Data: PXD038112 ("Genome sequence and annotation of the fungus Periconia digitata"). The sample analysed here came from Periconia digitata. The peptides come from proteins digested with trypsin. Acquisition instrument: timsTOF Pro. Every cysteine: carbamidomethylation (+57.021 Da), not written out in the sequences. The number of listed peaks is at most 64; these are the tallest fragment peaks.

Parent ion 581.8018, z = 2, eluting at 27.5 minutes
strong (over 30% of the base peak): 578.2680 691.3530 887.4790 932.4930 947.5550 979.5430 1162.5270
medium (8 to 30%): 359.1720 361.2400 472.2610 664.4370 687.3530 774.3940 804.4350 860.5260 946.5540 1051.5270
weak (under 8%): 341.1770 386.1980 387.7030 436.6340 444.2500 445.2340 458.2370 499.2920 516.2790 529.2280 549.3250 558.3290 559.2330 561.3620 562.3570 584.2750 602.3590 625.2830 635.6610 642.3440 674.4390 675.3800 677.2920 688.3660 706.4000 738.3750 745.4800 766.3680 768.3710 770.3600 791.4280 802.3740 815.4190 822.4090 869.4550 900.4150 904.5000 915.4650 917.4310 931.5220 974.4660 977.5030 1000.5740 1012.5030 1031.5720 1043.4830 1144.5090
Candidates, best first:
* MVQILGMSQR	near certain, 99%
Calculated mass: 1161.5998 Da; Precursor mass error: -9.3 ppm; Bond coverage: 5 of 9; Protein: Uncharacterized protein (PDIGIT_LOCUS7940, A0A9W4UF67); Protein's organism: Periconia digitata; Neutral mass: 1161.589 Da; Order not shown by the fragments: G6-R10
Fragment assignments: y5 (578.2680); y6 (691.3530); y7 (804.4350); y8 (932.4930); y9 (1031.5720); y9^2 (516.2790); b3 (359.1720); b4 (472.2610); y8-17 (915.4650); y8-17^2 (458.2370)
Probably mixed in: TISNALTVTLK (2+), giving y3 (361.2400); y6 (674.4390); y7 (745.4800); y9 (946.5540)